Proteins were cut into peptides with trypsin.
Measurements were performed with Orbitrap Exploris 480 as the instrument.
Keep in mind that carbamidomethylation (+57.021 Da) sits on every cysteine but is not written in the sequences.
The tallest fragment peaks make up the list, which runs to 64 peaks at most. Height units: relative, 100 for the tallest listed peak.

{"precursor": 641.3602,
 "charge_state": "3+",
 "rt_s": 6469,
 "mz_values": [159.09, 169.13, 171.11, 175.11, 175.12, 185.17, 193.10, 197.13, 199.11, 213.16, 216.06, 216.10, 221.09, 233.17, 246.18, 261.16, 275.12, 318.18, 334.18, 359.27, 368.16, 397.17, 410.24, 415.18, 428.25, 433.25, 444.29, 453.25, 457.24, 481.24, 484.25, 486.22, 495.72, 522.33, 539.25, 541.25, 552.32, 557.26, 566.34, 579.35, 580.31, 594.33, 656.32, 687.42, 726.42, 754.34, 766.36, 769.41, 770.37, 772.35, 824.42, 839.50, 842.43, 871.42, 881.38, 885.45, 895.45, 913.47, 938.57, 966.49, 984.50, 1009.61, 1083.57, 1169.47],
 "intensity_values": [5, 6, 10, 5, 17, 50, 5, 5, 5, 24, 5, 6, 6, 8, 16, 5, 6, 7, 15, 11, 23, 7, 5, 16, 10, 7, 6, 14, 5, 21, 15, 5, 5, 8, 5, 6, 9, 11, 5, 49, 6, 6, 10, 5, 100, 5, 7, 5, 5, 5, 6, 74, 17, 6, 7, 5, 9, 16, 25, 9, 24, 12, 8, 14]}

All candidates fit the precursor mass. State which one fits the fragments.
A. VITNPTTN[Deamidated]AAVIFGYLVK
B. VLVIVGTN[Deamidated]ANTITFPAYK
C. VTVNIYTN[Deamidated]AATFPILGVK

Best fit: A

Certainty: highly likely, 90%
Interpreted peaks:
171.11	internal AV
185.17	a2
193.10	internal GY-CO
199.11	internal PT
213.16	b2
216.10	internal TN
221.09	internal GY
233.17	internal IF-CO
246.18	y2
261.16	internal IF
318.18	internal IFG
334.18	internal GYL
359.27	y3
368.16	internal FGY
410.24	b4-H2O
415.18	internal PTTN[Deamidated]
428.25	b4
433.25	internal GYLV
481.24	internal IFGY
486.22	internal PTTN[Deamidated]A
522.33	y4
557.26	internal PTTN[Deamidated]AA
579.35	y5
726.42	y6
824.42	b8-H2O
839.50	y7
842.43	b8
895.45	b9-H2O
913.47	b9
938.57	y8
966.49	b10-H2O
984.50	b10
1009.61	y9
1083.57	b11